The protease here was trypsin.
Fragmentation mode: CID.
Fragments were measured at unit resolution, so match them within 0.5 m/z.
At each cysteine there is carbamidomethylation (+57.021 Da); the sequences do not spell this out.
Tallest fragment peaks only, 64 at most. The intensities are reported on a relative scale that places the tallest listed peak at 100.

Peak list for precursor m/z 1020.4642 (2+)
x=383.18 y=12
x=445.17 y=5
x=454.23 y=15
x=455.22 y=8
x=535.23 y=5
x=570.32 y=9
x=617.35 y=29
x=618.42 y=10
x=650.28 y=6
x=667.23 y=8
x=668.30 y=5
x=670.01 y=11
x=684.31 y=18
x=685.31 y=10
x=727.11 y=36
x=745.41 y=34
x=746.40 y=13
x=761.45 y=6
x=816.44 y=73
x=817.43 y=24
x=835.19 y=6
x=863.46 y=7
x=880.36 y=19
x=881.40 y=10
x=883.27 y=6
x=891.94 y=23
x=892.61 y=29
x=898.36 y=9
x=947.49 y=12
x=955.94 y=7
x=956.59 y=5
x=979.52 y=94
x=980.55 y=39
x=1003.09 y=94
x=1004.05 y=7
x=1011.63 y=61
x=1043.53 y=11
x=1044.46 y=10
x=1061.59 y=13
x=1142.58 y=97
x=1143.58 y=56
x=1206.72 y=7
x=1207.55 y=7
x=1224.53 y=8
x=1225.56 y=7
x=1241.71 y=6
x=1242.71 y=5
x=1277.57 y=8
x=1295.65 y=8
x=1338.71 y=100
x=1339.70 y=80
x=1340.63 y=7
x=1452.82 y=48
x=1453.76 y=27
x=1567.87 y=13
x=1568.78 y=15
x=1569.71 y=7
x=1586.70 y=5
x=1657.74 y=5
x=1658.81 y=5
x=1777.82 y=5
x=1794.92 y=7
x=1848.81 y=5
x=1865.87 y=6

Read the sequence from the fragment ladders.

Neutral mass 2038.914 Da (precursor m/z 1020.4642, 2+).

y ions read from the C-terminal end; the starting point is water plus a proton (19.018):
y ion 383.18: +364.16 = residues left unassigned
y ion 454.23: +71.05 = A
y ion 617.35: +163.12 = Y
y ion 745.41: +128.06 = K/Q
y ion 816.44: +71.03 = A
y ion 979.52: +163.08 = Y
y ion 1142.58: +163.06 = Y
y ion 1241.71: +99.13 = V
y ion 1338.71: +97.00 = P
y ion 1452.82: +114.11 = N
y ion 1567.87: +115.05 = D
Remainder from the last y ion to MH+: 472.05 = residues left unassigned

Stepping through the b ions from the N-terminus, beginning from a proton (1.007):
b ion 898.36: +897.35 = residues left unassigned
b ion 1061.59: +163.23 = Y
b ion 1224.53: +162.94 = Y
b ion 1295.65: +71.12 = A
b ion 1586.70: +291.05 = a gap consistent with C(+57.02) + M, or K/Q + Y
b ion 1657.74: +71.04 = A
b ion 1794.92: +137.18 = H
b ion 1865.87: +70.95 = A
From the last b ion to the whole peptide (MH+, less water): 156.04 = R

That gives <gap 472.05>DNPVYYA(K/Q)YAHAR; these steps do not settle the rest.

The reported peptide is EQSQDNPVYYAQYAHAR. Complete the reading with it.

- EQSQ: calculated 472.192, observed 472.05
Calculated mass 2038.913 Da; observed 2038.914 Da.

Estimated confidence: 0.99
Peaks accounted for: [(383.18, "y3"), (445.17, "a4"), (454.23, "y4"), (570.32, "b5-H2O"), (617.35, "y5"), (618.42, "y5 13C"), (670.01, "y11++"), (684.31, "b6-H2O"), (727.11, "y12++"), (745.41, "y6"), (746.40, "y6 13C"), (816.44, "y7"), (817.43, "y7 13C"), (880.36, "b8-H2O"), (891.94, "y15++"), (898.36, "b8"), (955.94, "y16++"), (979.52, "y8"), (980.55, "y8 13C"), (1011.63, "parent-H2O++"), (1043.53, "b9-H2O"), (1061.59, "b9"), (1142.58, "y9"), (1143.58, "y9 13C"), (1207.55, "b10-NH3"), (1224.53, "b10"), (1225.56, "b10 13C"), (1241.71, "y10"), (1242.71, "y10 13C"), (1277.57, "b11-H2O"), (1295.65, "b11"), (1338.71, "y11"), (1339.70, "y11 13C"), (1452.82, "y12"), (1453.76, "y12 13C"), (1567.87, "y13"), (1568.78, "b13-H2O"), (1586.70, "b13"), (1657.74, "b14"), (1658.81, "b14 13C"), (1777.82, "b15-NH3"), (1794.92, "b15"), (1848.81, "b16-NH3"), (1865.87, "b16")]